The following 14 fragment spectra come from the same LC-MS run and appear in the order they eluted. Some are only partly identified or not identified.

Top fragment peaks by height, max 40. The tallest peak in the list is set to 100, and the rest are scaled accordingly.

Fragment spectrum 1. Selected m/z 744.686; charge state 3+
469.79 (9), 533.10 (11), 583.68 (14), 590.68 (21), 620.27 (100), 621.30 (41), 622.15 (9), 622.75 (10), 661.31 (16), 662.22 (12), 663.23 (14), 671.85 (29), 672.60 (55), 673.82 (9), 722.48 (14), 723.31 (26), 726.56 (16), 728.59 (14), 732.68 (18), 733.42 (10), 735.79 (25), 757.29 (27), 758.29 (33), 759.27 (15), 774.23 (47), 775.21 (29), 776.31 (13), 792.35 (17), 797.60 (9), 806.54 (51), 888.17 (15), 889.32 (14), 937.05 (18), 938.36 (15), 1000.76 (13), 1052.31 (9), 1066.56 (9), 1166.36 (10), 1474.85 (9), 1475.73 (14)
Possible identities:
#1 [TMT6plex]-DGMQLYQNYMHPYQGR selected as M+2 | 55%
#2 [TMT6plex]-DGMQ[Deamidated]LYQNYMHPYQGR selected as M+1 | 40%
The 1 Da shift has two readings: isotope or deamidation.
Assignments (top candidate):
469.79 9 unassigned
533.10 11 b3
583.68 14 y9++
590.68 21 b8++
620.27 100 y5
621.30 41 y5 isotope
622.15 9 unassigned
622.75 10 unassigned
661.31 16 b4
662.22 12 unassigned
663.23 14 unassigned
671.85 29 b9++
672.60 55 unassigned
673.82 9 unassigned
722.48 14 unassigned
723.31 26 unassigned
726.56 16 unassigned
728.59 14 y11++ or b10-H2O++
732.68 18 unassigned
733.42 10 unassigned
735.79 25 unassigned
757.29 27 y6
758.29 33 unassigned
759.27 15 unassigned
774.23 47 b5
775.21 29 b5 isotope
776.31 13 unassigned
792.35 17 unassigned
797.60 9 unassigned
806.54 51 unassigned
888.17 15 y7
889.32 14 unassigned
937.05 18 unassigned
938.36 15 unassigned
1000.76 13 unassigned
1052.31 9 unassigned
1066.56 9 unassigned
1166.36 10 unassigned
1474.85 9 unassigned
1475.73 14 unassigned

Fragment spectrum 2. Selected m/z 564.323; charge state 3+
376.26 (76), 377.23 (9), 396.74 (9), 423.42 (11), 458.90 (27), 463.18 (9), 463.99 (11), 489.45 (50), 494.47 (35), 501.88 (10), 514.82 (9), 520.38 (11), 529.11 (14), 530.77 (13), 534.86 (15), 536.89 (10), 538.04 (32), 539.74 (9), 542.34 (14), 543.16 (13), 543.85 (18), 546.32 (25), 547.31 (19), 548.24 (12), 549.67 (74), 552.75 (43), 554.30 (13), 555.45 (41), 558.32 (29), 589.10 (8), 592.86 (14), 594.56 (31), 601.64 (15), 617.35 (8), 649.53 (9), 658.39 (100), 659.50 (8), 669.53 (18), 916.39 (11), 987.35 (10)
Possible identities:
#1 [TMT6plex]-C[Carbamidomethyl]LN[Deamidated]NLAASQLK[TMT6plex] | 70%
#2 [TMT6plex]-C[Carbamidomethyl]LNN[Deamidated]LAASQLK[TMT6plex] | 25%
The doubt is over which residue is modified.
Assignments (top candidate):
376.26 76 y1
377.23 9 y1 isotope
396.74 9 unassigned
423.42 11 b5++
458.90 27 b6++
463.18 9 unassigned
463.99 11 unassigned
489.45 50 y2
494.47 35 b7++
501.88 10 unassigned
514.82 9 unassigned
520.38 11 unassigned
529.11 14 unassigned
530.77 13 unassigned
534.86 15 unassigned
536.89 10 unassigned
538.04 32 b8++
539.74 9 unassigned
542.34 14 unassigned
543.16 13 unassigned
543.85 18 unassigned
546.32 25 unassigned
547.31 19 unassigned
548.24 12 unassigned
549.67 74 unassigned
552.75 43 unassigned
554.30 13 unassigned
555.45 41 unassigned
558.32 29 p-H2O+++
589.10 8 unassigned
592.86 14 b9-H2O++
594.56 31 y9++
601.64 15 unassigned
617.35 8 y3
649.53 9 b10-H2O++
658.39 100 b10++
659.50 8 unassigned
669.53 18 unassigned
916.39 11 b6
987.35 10 b7

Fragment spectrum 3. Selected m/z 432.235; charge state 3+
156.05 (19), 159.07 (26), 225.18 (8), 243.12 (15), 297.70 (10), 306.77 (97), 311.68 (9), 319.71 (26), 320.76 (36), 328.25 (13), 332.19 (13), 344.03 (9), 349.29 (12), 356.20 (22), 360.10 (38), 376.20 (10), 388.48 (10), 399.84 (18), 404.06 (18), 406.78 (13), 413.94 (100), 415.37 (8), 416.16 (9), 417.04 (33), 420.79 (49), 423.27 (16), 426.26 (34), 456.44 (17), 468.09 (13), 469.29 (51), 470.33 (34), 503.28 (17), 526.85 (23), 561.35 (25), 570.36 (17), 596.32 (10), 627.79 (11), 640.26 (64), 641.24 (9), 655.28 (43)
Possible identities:
#1 [TMT6plex]-WSHWILSH | 99%
Chemical formula: C60[13C]4H88N15[15N]O13
Matched intensity: 53%
Assignments:
156.05 19 y1
159.07 26 imm W
225.18 8 y2-H2O
243.12 15 y2
297.70 10 unassigned
306.77 97 unassigned
311.68 9 unassigned
319.71 26 unassigned
320.76 36 b3++
328.25 13 y5++
332.19 13 unassigned
344.03 9 unassigned
349.29 12 unassigned
356.20 22 y3
360.10 38 unassigned
376.20 10 unassigned
388.48 10 unassigned
399.84 18 unassigned
404.06 18 unassigned
406.78 13 unassigned
413.94 100 b4++
415.37 8 unassigned
416.16 9 b1
417.04 33 unassigned
420.79 49 unassigned
423.27 16 unassigned
426.26 34 p-H2O+++
456.44 17 unassigned
468.09 13 unassigned
469.29 51 y4
470.33 34 unassigned
503.28 17 b2
526.85 23 b6++
561.35 25 b7-H2O++
570.36 17 b7++
596.32 10 unassigned
627.79 11 unassigned
640.26 64 b3
641.24 9 b3 isotope
655.28 43 y5

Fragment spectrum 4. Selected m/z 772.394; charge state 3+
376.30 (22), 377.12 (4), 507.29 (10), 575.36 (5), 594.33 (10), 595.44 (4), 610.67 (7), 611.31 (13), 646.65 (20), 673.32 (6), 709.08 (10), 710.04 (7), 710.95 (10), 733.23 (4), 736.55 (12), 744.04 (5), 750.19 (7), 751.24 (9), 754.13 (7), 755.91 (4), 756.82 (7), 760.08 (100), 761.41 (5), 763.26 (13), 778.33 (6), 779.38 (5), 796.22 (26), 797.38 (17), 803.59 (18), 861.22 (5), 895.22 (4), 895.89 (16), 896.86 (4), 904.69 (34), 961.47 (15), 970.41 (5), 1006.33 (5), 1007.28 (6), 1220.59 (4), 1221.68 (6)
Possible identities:
#1 [TMT6plex]-EELQNYDVAQVSDSMK[TMT6plex] selected as M+1 | 95%
Chemical formula: C93[13C]8H162N22[15N]2O35S
Matched intensity: 60%
Assignments:
376.30 22 y1
377.12 4 y1 isotope
507.29 10 y2
575.36 5 unassigned
594.33 10 y3
595.44 4 y3 isotope
610.67 7 unassigned
611.31 13 unassigned
646.65 20 b9++
673.32 6 unassigned
709.08 10 y4
710.04 7 unassigned
710.95 10 unassigned
733.23 4 unassigned
736.55 12 y11++
744.04 5 unassigned
750.19 7 unassigned
751.24 9 unassigned
754.13 7 unassigned
755.91 4 unassigned
756.82 7 unassigned
760.08 100 b11++
761.41 5 unassigned
763.26 13 unassigned
778.33 6 y5-H2O
779.38 5 unassigned
796.22 26 y5
797.38 17 unassigned
803.59 18 b12++
861.22 5 b13++
895.22 4 unassigned
895.89 16 unassigned
896.86 4 unassigned
904.69 34 b14++
961.47 15 unassigned
970.41 5 unassigned
1006.33 5 unassigned
1007.28 6 unassigned
1220.59 4 b8
1221.68 6 unassigned

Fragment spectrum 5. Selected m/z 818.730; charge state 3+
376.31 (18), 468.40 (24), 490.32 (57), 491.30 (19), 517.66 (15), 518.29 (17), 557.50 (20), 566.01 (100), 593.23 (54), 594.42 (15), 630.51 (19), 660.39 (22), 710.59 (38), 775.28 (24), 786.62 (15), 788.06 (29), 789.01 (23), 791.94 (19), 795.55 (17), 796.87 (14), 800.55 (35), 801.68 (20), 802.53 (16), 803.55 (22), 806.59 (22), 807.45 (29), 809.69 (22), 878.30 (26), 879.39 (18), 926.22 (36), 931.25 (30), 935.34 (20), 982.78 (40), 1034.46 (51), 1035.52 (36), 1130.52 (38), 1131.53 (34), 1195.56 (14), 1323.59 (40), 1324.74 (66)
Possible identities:
#1 [TMT6plex]-SEFPGMGVC[Carbamidomethyl]EPEEDGLNK[TMT6plex] selected as M+1 | 99%
Chemical formula: C99[13C]8H167N23[15N]2O36S2
Matched intensity: 66%
Assignments:
376.31 18 y1
468.40 24 b7++
490.32 57 y2
491.30 19 y2 isotope
517.66 15 b8++ or y7++
518.29 17 unassigned
557.50 20 unassigned
566.01 100 y8++
593.23 54 b3
594.42 15 b3 isotope
630.51 19 y9++
660.39 22 y4
710.59 38 y10++ or b11++
775.28 24 b12++ or y5
786.62 15 unassigned
788.06 29 unassigned
789.01 23 unassigned
791.94 19 unassigned
795.55 17 unassigned
796.87 14 unassigned
800.55 35 unassigned
801.68 20 unassigned
802.53 16 unassigned
803.55 22 unassigned
806.59 22 unassigned
807.45 29 unassigned
809.69 22 unassigned
878.30 26 b6
879.39 18 b6 isotope
926.22 36 b15++
931.25 30 y15++
935.34 20 b7
982.78 40 b16++
1034.46 51 b8
1035.52 36 b8 isotope
1130.52 38 y8
1131.53 34 y8 isotope
1195.56 14 unassigned
1323.59 40 b10
1324.74 66 unassigned

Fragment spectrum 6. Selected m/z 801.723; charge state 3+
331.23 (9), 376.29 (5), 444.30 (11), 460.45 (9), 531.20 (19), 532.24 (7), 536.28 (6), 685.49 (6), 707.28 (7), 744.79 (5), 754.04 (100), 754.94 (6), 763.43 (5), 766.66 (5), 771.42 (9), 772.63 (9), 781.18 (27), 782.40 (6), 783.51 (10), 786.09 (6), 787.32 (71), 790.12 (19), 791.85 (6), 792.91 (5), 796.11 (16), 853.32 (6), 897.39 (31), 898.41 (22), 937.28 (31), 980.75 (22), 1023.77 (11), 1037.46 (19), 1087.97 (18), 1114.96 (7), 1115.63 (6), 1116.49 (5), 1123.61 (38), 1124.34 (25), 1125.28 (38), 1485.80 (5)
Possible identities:
#1 [TMT6plex]-TLSPGDSFSTFDTPYC[Carbamidomethyl]K[TMT6plex] with a sodium ion in place of a proton (+21.982 Da); the site is not settled | 90%
Assignments:
331.23 9 b1
376.29 5 y1
444.30 11 b2
460.45 9 unassigned
531.20 19 b3
532.24 7 b3 isotope
536.28 6 y2
685.49 6 unassigned
707.28 7 unassigned
744.79 5 b12-H2O++
754.04 100 b12++
754.94 6 unassigned
763.43 5 unassigned
766.66 5 unassigned
771.42 9 unassigned
772.63 9 unassigned
781.18 27 unassigned
782.40 6 unassigned
783.51 10 unassigned
786.09 6 unassigned
787.32 71 unassigned
790.12 19 unassigned
791.85 6 unassigned
792.91 5 unassigned
796.11 16 unassigned
853.32 6 b14++
897.39 31 y5
898.41 22 y5 isotope
937.28 31 y14++
980.75 22 y15++
1023.77 11 unassigned
1037.46 19 y16++
1087.97 18 unassigned
1114.96 7 unassigned
1115.63 6 unassigned
1116.49 5 unassigned
1123.61 38 unassigned
1124.34 25 unassigned
1125.28 38 unassigned
1485.80 5 unassigned

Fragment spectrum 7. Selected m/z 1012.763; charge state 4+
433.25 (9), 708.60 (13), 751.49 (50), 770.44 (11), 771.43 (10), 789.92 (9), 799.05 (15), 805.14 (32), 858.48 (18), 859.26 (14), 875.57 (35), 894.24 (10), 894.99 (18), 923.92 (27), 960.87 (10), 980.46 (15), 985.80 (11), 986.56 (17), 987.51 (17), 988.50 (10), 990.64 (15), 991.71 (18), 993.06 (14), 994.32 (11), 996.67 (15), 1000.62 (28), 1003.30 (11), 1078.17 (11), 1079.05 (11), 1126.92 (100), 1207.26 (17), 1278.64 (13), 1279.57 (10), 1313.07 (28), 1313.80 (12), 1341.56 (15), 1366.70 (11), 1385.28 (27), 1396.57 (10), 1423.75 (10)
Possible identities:
#1 [TMT6plex]-LNSLLSEYESGPDC[Carbamidomethyl]PPQNVHYRPINVNSSDGK[TMT6plex] selected as M+3 | 75%
#2 [TMT6plex]-LNSLLSEYESGPDC[Carbamidomethyl]PPQN[Deamidated]VHYRPINVNSSDGK[TMT6plex] selected as M+2 | 10%
The 1 Da shift has two readings: isotope or deamidation.
Assignments (top candidate):
433.25 9 y2
708.60 13 y11++
751.49 50 y18+++
770.44 11 b5
771.43 10 unassigned
789.92 9 y12++
799.05 15 unassigned
805.14 32 unassigned
858.48 18 y13++
859.26 14 unassigned
875.57 35 y21+++
894.24 10 y22+++
894.99 18 unassigned
923.92 27 unassigned
960.87 10 unassigned
980.46 15 unassigned
985.80 11 unassigned
986.56 17 b7
987.51 17 unassigned
988.50 10 unassigned
990.64 15 unassigned
991.71 18 unassigned
993.06 14 unassigned
994.32 11 unassigned
996.67 15 unassigned
1000.62 28 unassigned
1003.30 11 unassigned
1078.17 11 unassigned
1079.05 11 unassigned
1126.92 100 unassigned
1207.26 17 unassigned
1278.64 13 b9
1279.57 10 b9 isotope
1313.07 28 unassigned
1313.80 12 unassigned
1341.56 15 unassigned
1366.70 11 unassigned
1385.28 27 unassigned
1396.57 10 unassigned
1423.75 10 unassigned

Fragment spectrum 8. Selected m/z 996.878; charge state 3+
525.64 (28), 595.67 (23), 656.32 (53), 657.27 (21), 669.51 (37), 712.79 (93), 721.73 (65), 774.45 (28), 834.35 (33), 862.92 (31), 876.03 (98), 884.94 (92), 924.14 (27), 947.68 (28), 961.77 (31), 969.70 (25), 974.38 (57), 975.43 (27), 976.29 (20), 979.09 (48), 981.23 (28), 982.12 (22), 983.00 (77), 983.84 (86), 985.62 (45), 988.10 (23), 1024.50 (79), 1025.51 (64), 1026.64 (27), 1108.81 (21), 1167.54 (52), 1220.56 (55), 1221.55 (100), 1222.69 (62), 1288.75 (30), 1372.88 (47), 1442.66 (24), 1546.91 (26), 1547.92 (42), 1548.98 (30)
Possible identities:
#1 [TMT6plex]-AIPTVN[Deamidated]HSGTFSPQTPVPATVPVVDAR | 30%
#2 [TMT6plex]-AIPTVNHSGTFSPQTPVPATVPVVDAR selected as M+1 | 15%
#3 [TMT6plex]-AIPTVNHSGTFSPQ[Deamidated]TPVPATVPVVDAR | 15%
The 1 Da shift has two readings: isotope or deamidation.
Assignments (top candidate):
525.64 28 b8++
595.67 23 unassigned
656.32 53 y6
657.27 21 y6 isotope
669.51 37 unassigned
712.79 93 unassigned
721.73 65 b12++ or y21+++
774.45 28 unassigned
834.35 33 b14++
862.92 31 unassigned
876.03 98 b15-H2O++
884.94 92 b15++
924.14 27 unassigned
947.68 28 unassigned
961.77 31 unassigned
969.70 25 y19++
974.38 57 unassigned
975.43 27 unassigned
976.29 20 unassigned
979.09 48 unassigned
981.23 28 unassigned
982.12 22 unassigned
983.00 77 b17++
983.84 86 unassigned
985.62 45 unassigned
988.10 23 unassigned
1024.50 79 y10
1025.51 64 y10 isotope
1026.64 27 unassigned
1108.81 21 b20-H2O++
1167.54 52 b21++
1220.56 55 y12
1221.55 100 unassigned
1222.69 62 unassigned
1288.75 30 unassigned
1372.88 47 unassigned
1442.66 24 b12
1546.91 26 y15
1547.92 42 unassigned
1548.98 30 unassigned

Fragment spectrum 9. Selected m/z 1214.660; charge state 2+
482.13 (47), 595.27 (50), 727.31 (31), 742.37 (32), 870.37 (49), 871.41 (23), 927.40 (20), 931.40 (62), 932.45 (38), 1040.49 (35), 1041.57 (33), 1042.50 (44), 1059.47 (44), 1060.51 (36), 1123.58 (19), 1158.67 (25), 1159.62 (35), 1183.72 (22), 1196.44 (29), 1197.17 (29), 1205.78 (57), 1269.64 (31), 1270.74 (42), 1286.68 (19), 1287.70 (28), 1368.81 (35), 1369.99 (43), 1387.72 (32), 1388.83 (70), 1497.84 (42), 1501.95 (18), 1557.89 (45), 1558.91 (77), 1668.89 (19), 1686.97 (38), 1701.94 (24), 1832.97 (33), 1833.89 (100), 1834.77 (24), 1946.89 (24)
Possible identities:
#1 [TMT6plex]-DHIFQGLTQVQGFYTSK[TMT6plex] selected as M+1 | 95%
Chemical formula: C106[13C]8H173N25[15N]2O31
Matched intensity: 53%
Assignments:
482.13 47 b2
595.27 50 b3
727.31 31 y4
742.37 32 b4
870.37 49 b5
871.41 23 b5 isotope
927.40 20 b6
931.40 62 y6
932.45 38 y6 isotope
1040.49 35 b7
1041.57 33 unassigned
1042.50 44 y16++ or y7-NH3
1059.47 44 y7
1060.51 36 y7 isotope
1123.58 19 b8-H2O
1158.67 25 y8
1159.62 35 unassigned
1183.72 22 unassigned
1196.44 29 unassigned
1197.17 29 unassigned
1205.78 57 unassigned
1269.64 31 b9
1270.74 42 unassigned
1286.68 19 y9
1287.70 28 unassigned
1368.81 35 b10
1369.99 43 unassigned
1387.72 32 y10
1388.83 70 unassigned
1497.84 42 unassigned
1501.95 18 unassigned
1557.89 45 y12
1558.91 77 unassigned
1668.89 19 y13-NH3
1686.97 38 unassigned
1701.94 24 unassigned
1832.97 33 y14
1833.89 100 unassigned
1834.77 24 unassigned
1946.89 24 b15-H2O

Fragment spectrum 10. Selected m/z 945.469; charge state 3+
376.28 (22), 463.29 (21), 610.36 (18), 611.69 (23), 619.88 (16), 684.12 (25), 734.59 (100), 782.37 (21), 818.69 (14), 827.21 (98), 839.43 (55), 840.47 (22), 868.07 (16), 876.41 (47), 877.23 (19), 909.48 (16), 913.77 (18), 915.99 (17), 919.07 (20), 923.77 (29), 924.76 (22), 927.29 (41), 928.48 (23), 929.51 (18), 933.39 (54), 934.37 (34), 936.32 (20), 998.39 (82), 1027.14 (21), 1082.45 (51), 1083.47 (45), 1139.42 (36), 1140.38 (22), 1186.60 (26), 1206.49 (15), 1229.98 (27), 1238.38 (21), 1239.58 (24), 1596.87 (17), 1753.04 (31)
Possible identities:
#1 [TMT6plex]-MTC[Carbamidomethyl]QEFITNLQGVNEGGDFSK[TMT6plex] selected as M+1 | 95%
Chemical formula: C116[13C]8H195N29[15N]2O40S2
Matched intensity: 60%
Assignments:
376.28 22 y1
463.29 21 y2
610.36 18 y3
611.69 23 unassigned
619.88 16 y10++
684.12 25 y11++
734.59 100 b10++
782.37 21 y5
818.69 14 unassigned
827.21 98 b12++
839.43 55 y6
840.47 22 y6 isotope
868.07 16 unassigned
876.41 47 b13++
877.23 19 unassigned
909.48 16 unassigned
913.77 18 unassigned
915.99 17 unassigned
919.07 20 unassigned
923.77 29 unassigned
924.76 22 unassigned
927.29 41 unassigned
928.48 23 unassigned
929.51 18 unassigned
933.39 54 b14++
934.37 34 unassigned
936.32 20 unassigned
998.39 82 b15++
1027.14 21 unassigned
1082.45 51 y8
1083.47 45 unassigned
1139.42 36 b7
1140.38 22 b7 isotope
1186.60 26 y19++
1206.49 15 unassigned
1229.98 27 b20++
1238.38 21 unassigned
1239.58 24 unassigned
1596.87 17 unassigned
1753.04 31 unassigned

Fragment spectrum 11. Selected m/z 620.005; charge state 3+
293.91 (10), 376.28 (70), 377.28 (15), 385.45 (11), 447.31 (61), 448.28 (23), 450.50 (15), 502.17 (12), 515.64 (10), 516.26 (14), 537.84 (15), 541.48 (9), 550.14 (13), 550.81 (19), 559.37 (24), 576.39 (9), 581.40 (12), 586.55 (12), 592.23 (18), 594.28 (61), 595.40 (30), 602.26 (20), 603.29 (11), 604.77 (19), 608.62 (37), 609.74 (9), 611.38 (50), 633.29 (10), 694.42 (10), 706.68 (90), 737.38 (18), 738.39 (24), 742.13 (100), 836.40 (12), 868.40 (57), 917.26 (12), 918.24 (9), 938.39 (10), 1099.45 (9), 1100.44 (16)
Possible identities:
#1 [TMT6plex]-LDNN[Deamidated]TELSFFAK[TMT6plex] | 45%
#2 [TMT6plex]-LDN[Deamidated]NTELSFFAK[TMT6plex] | 40%
The doubt is over which residue is modified.
Assignments (top candidate):
293.91 10 unassigned
376.28 70 y1
377.28 15 y1 isotope
385.45 11 unassigned
447.31 61 y2
448.28 23 y2 isotope
450.50 15 b6-H2O++
502.17 12 unassigned
515.64 10 unassigned
516.26 14 b7++
537.84 15 unassigned
541.48 9 unassigned
550.14 13 unassigned
550.81 19 unassigned
559.37 24 b8++
576.39 9 y3-H2O
581.40 12 unassigned
586.55 12 y8++
592.23 18 unassigned
594.28 61 y3
595.40 30 y3 isotope
602.26 20 unassigned
603.29 11 unassigned
604.77 19 unassigned
608.62 37 unassigned
609.74 9 unassigned
611.38 50 unassigned
633.29 10 b9++
694.42 10 unassigned
706.68 90 b10++
737.38 18 unassigned
738.39 24 unassigned
742.13 100 b11++
836.40 12 unassigned
868.40 57 unassigned
917.26 12 b6
918.24 9 b6 isotope
938.39 10 unassigned
1099.45 9 unassigned
1100.44 16 unassigned

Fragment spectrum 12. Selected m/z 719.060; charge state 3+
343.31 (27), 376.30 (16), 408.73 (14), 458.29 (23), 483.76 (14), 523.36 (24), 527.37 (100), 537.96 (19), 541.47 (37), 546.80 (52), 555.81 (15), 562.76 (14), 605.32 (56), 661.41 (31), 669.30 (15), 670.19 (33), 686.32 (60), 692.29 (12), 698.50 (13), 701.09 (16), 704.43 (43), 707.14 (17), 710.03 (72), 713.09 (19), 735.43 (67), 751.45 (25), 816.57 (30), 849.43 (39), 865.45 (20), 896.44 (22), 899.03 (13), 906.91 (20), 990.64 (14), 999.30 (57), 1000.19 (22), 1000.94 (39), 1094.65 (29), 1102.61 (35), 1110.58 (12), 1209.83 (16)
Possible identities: not identified

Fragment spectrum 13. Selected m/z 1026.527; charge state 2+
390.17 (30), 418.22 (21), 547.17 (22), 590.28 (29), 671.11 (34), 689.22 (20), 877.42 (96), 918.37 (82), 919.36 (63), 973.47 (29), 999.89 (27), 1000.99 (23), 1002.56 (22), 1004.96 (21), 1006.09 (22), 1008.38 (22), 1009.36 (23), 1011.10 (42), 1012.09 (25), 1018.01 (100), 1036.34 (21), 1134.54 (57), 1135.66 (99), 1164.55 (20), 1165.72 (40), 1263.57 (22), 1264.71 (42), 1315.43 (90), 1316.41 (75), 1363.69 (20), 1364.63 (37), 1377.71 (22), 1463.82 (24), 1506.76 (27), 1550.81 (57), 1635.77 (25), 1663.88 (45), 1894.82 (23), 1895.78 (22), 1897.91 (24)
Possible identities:
#1 [TMT6plex]-C[Carbamidomethyl]LSVNDVFVIEEWGR | 99%
Chemical formula: C89[13C]4H143N22[15N]O27S
Matched intensity: 21%
Assignments:
390.17 30 b1
418.22 21 y3
547.17 22 y4
590.28 29 b3
671.11 34 unassigned
689.22 20 b4
877.42 96 unassigned
918.37 82 b6
919.36 63 unassigned
973.47 29 unassigned
999.89 27 unassigned
1000.99 23 unassigned
1002.56 22 unassigned
1004.96 21 unassigned
1006.09 22 unassigned
1008.38 22 unassigned
1009.36 23 unassigned
1011.10 42 unassigned
1012.09 25 unassigned
1018.01 100 unassigned
1036.34 21 unassigned
1134.54 57 y9
1135.66 99 unassigned
1164.55 20 b8
1165.72 40 unassigned
1263.57 22 b9
1264.71 42 unassigned
1315.43 90 unassigned
1316.41 75 unassigned
1363.69 20 y11
1364.63 37 unassigned
1377.71 22 unassigned
1463.82 24 unassigned
1506.76 27 unassigned
1550.81 57 unassigned
1635.77 25 unassigned
1663.88 45 unassigned
1894.82 23 unassigned
1895.78 22 unassigned
1897.91 24 unassigned

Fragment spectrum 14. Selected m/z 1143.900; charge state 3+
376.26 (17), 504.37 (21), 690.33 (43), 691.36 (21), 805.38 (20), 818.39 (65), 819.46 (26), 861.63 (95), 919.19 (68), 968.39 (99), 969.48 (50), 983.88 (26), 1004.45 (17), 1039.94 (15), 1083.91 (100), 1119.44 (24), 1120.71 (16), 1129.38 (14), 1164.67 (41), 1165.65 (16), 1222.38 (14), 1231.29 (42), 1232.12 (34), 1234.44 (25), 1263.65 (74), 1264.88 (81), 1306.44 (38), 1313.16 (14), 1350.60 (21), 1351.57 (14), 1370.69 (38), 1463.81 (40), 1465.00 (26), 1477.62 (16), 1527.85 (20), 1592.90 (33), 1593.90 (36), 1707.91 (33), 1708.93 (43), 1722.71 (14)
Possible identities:
#1 [TMT6plex]-SFVQNYPVVSIEDPFDQDDWGAWQK[TMT6plex] selected as M+1 | 45%
#2 [TMT6plex]-SFVQNYPVVSIEDPFDQ[Deamidated]DDWGAWQK[TMT6plex] | 15%
#3 [TMT6plex]-SFVQN[Deamidated]YPVVSIEDPFDQDDWGAWQK[TMT6plex] | 15%
Assignments (top candidate):
376.26 17 y1
504.37 21 y2
690.33 43 y3
691.36 21 unassigned
805.38 20 b5
818.39 65 y5
819.46 26 y5 isotope
861.63 95 y12++
919.19 68 y13++
968.39 99 b6
969.48 50 b6 isotope
983.88 26 y14++
1004.45 17 y6
1039.94 15 y15++
1083.91 100 y16++
1119.44 24 y7
1120.71 16 unassigned
1129.38 14 unassigned
1164.67 41 b8
1165.65 16 b8 isotope
1222.38 14 y19-H2O++ or y19-NH3++
1231.29 42 y19++
1232.12 34 unassigned
1234.44 25 y8
1263.65 74 b9
1264.88 81 unassigned
1306.44 38 b20++
1313.16 14 unassigned
1350.60 21 b10
1351.57 14 b10 isotope
1370.69 38 unassigned
1463.81 40 b11
1465.00 26 b11 isotope
1477.62 16 y10
1527.85 20 unassigned
1592.90 33 b12
1593.90 36 b12 isotope
1707.91 33 b13
1708.93 43 b13 isotope
1722.71 14 unassigned

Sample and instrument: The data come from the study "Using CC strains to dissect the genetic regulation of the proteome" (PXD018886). Sample: Mus musculus. The peptides result from digestion with trypsin. Fragmentation: CID; instrument: Orbitrap Fusion Lumos. Fragment m/z values are accurate only to about 0.5.